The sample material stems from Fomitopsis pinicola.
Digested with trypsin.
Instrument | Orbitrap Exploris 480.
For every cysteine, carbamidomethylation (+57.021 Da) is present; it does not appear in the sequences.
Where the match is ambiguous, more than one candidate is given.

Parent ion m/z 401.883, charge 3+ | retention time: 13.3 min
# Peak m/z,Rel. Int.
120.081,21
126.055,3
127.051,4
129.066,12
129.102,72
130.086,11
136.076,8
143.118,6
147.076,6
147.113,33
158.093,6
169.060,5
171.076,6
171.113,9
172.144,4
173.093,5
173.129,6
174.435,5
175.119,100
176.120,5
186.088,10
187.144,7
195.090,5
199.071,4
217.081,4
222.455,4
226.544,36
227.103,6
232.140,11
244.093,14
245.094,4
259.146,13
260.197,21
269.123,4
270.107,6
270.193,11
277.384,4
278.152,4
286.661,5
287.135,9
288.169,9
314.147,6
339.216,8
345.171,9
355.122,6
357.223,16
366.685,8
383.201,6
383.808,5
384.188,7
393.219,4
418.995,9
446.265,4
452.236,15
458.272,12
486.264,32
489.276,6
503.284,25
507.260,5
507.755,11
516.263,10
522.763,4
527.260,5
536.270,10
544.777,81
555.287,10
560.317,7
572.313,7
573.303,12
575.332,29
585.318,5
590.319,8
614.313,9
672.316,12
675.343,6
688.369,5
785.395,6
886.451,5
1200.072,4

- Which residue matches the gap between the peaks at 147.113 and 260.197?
  For a gap of 113.084, the match is leucine or isoleucine (L/I), with residue mass 113.084.

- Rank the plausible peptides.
  RLSESQGADLK, probability 99%

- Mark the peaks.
  129.102 is y1-H2O; 130.086 is y1-NH3; 147.113 is y1; 244.093 is int. GAD; 260.197 is y2; 270.193 is b2; 278.152 is b5-H2O²⁺; 339.216 is b3-H2O; 357.223 is b3; 446.265 is y4; 458.272 is a4; 486.264 is b4; 503.284 is y5; 555.287 is b5-H2O; 573.303 is b5; 614.313 is y6-NH3

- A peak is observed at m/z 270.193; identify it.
  Peak m/z 270.193 -> b2: the first 2 residues (RL), charge 1+.

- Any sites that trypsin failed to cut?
  It contains 1, located after R1.